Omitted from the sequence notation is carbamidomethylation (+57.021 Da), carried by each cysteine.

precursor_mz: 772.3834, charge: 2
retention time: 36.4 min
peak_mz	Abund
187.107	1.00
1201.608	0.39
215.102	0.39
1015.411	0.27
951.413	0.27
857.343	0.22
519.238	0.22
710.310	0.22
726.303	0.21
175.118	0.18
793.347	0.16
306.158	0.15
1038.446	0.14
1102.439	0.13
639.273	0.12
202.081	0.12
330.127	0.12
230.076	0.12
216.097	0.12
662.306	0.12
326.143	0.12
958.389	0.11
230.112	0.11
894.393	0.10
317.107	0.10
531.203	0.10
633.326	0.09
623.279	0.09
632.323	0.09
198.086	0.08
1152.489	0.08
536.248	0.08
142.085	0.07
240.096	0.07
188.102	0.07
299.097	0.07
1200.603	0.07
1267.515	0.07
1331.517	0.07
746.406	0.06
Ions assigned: 188.10 a2; 198.09 b2-H2O; 216.10 b2; 326.14 b3-H2O; 519.24 y4; 632.32 y5; 1200.60 y10
Putative IDs:
#1 NTQPTQEIIDQEK (probable)
Modifications: none
Formula: C64H106N18O26
Theoretical neutral mass: 1542.7526 Da
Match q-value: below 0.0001
Protein: Thymosin beta (tmsb1, A0A671W855)
Protein positions: 35-47
Organism: Sparus aurata
Stretches of unproven order: N1-T2, P4-I8, D10-K13
Another precursor seems to contribute: DVDNSGTM[Oxidation]SSTEMR (2+, m/z 773.31): 175.12 y1; 215.10 b2; 306.16 y2; 330.13 b3; 531.20 b5; 536.25 y4; 623.28 y5; 710.31 y6; 1331.52 y12

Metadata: organism=Sparus aurata. Sample details: material: skin mucus; treatment: hypoxia. Protease for the digest: trypsin. The peptides were measured on Q Exactive.